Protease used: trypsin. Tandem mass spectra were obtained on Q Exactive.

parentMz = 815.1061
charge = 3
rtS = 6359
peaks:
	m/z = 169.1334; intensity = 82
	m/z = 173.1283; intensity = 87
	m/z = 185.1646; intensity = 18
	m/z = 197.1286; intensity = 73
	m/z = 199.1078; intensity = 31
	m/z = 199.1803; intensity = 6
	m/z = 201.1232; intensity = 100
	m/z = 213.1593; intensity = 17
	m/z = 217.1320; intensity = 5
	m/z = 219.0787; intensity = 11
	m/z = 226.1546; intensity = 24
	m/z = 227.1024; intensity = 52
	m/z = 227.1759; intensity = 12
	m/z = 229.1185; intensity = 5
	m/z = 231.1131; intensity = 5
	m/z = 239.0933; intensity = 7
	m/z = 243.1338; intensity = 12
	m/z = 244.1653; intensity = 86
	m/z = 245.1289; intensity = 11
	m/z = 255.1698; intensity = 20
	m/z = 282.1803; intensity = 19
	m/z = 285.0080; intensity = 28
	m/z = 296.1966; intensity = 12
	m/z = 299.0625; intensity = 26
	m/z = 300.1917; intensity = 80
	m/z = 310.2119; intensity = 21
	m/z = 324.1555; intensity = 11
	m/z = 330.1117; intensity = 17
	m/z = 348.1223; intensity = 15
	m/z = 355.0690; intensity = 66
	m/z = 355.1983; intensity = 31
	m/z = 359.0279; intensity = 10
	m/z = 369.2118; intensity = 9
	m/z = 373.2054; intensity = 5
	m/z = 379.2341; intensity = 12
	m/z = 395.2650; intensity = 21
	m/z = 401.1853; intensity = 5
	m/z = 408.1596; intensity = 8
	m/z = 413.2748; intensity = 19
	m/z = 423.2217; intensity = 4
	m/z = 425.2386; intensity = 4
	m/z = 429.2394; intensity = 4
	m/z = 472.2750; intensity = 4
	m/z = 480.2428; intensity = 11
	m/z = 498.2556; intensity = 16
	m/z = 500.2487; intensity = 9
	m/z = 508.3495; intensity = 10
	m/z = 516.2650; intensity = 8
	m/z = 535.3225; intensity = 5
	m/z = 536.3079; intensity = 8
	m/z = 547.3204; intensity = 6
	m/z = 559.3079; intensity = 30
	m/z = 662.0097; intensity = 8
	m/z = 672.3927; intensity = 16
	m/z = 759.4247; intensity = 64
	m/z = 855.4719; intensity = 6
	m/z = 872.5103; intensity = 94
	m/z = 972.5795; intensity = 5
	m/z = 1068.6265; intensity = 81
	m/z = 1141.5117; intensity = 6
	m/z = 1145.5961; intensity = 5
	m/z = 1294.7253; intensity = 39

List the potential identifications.
#1 SLVILESMEFPEPVISLSVEPK (prob. 99%)

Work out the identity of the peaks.
y2: 244.1653
y3: 373.2054
y4: 472.2750
y5: 559.3079
y6: 672.3927
y7: 759.4247
y8: 872.5103
y10: 1068.6265
y12: 1294.7253
b2: 201.1232
b3: 300.1917
b4: 413.2748
y2-H2O: 226.1546
y3-H2O: 355.1983
b3-H2O: 282.1803
b4-H2O: 395.2650
b5-H2O: 508.3495
b8-H2O: 855.4719
a2: 173.1283
int. PV-CO: 169.1334
int. LV-CO: 185.1646
int. PV: 197.1286
int. PE-CO: 199.1078
int. IL-CO: 199.1803
int. LV: 213.1593
int. FP-CO: 217.1320
int. SM: 219.0787
int. PE: 227.1024
int. IL: 227.1759
int. VE: 229.1185
int. LE: 243.1338
int. FP: 245.1289
int. PVI: 310.2119
int. PEP: 324.1555
int. ESM-H2O: 330.1117
int. ESM: 348.1223
int. MEF: 408.1596
int. PEPV: 423.2217
int. PEPVI: 536.3079

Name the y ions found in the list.
y2, y3, y4, y5, y6, y7, y8, y10 and y12.

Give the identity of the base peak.
Ion: b2. m/z: 201.1232. Corresponds to the first 2 residues (SL), charge 1+.

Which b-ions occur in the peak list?
b2, b3 and b4.

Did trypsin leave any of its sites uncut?
None.